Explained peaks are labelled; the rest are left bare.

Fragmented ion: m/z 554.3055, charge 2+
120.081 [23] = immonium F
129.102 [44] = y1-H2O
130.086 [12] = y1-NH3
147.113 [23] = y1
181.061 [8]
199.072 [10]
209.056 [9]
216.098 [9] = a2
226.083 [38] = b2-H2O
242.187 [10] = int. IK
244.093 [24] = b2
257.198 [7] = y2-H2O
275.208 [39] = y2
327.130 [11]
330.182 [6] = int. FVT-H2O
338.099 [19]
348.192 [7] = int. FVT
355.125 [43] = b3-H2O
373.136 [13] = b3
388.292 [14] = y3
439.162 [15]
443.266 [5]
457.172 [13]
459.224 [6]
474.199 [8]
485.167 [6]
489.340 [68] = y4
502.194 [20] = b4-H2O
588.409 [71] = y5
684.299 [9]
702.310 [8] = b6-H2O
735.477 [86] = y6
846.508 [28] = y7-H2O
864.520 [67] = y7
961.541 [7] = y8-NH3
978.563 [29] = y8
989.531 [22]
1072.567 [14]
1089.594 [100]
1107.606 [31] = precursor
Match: ENEFVTIKK (65%); ENEFVTLKK (30%)
These differ only by I and L, which have the same mass.

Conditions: The sample was prepared from Escherichia coli. The study tests whether a D-arm-less suppressor tRNA (mini HisT) is accepted by the E. coli translation machinery. DHFR variants with a GTA codon at position 136 were made in a modified PURE in vitro translation system with or without mini HisT, and gel bands were analysed by peptide mass fingerprinting to see whether histidine or valine was incorporated at residue 136. SDS-PAGE gel bands of DHFR washed, in-gel digested with Asp-N, peptides extracted; nanoLC (C18 HSS T3) coupled to Orbitrap Exploris 480, positive mode DDA with inclusion list, HCD fragmentation. Sample conditions: material: SDS-PAGE gel band of in vitro translated DHFR (PURE system); extract: in-gel Asp-N digest. Digestion of the proteins employed Asp-N. The instrument used was Orbitrap Exploris 480.